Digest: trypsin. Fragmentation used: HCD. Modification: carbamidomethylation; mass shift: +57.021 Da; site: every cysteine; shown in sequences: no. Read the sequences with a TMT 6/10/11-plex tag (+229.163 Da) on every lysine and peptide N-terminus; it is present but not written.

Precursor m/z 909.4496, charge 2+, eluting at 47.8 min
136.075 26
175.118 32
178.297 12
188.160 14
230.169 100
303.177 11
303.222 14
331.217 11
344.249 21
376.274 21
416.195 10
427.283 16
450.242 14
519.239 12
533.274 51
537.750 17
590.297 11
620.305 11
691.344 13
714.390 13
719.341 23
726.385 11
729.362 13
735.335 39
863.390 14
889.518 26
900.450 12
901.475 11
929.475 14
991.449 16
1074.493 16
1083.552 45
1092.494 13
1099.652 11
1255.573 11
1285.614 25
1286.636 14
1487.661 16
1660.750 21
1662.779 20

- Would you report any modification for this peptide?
  No, none to report.

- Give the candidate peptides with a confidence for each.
  1. TSDSDQQTYLFQR (prob. 99%)

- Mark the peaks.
  intact tag = 230.169, b3 = 533.274, y8 = 1083.552, b5 = 735.335, y1 = 175.118, immonium Y = 136.075, y10 = 1285.614, b8-H2O = 1074.493, b7 = 991.449, y12 = 1487.661, a1 = 303.222, y3 = 450.242, b6 = 863.390, b8 = 1092.494, b1 = 331.217, b4 = 620.305, y5 = 726.385, y2 = 303.177
Likely also present: GSESEPLPTVSEK, 2+, precursor 909.50. Ions: y1 = 376.274, b4 = 590.297, b5 = 719.341, y6 = 889.518, b7 = 929.475, y8 = 1099.652